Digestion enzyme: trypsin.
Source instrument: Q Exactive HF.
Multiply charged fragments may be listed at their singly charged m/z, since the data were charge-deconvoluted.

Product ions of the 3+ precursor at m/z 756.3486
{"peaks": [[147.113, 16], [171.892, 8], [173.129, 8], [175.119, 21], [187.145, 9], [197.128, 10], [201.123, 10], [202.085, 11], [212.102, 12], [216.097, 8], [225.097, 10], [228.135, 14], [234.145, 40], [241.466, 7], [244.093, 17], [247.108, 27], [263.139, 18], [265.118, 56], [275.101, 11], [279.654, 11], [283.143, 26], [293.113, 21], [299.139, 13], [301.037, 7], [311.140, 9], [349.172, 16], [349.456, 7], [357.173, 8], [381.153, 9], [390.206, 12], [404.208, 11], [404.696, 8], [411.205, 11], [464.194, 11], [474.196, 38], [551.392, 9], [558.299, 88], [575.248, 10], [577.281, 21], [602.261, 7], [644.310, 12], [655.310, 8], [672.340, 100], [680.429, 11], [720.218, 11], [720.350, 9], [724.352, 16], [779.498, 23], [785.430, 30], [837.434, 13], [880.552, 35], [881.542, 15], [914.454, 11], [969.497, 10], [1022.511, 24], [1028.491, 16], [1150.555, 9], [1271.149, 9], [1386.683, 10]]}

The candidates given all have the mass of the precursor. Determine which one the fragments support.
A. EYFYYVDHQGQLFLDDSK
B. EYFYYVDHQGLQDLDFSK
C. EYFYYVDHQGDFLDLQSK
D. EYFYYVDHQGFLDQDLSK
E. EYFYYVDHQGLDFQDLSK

Choose A, EYFYYVDHQGQLFLDDSK.

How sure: 0.99
Assigned peaks: 147.113 is y1, 234.145 is y2, 265.118 is a2, 275.101 is b2-H2O, 293.113 is b2, 349.172 is y3, 381.153 is internal-DHQ, 464.194 is y4, 577.281 is y5, 644.310 is y11(2+), 724.352 is y6, 837.434 is y7, 1022.511 is y9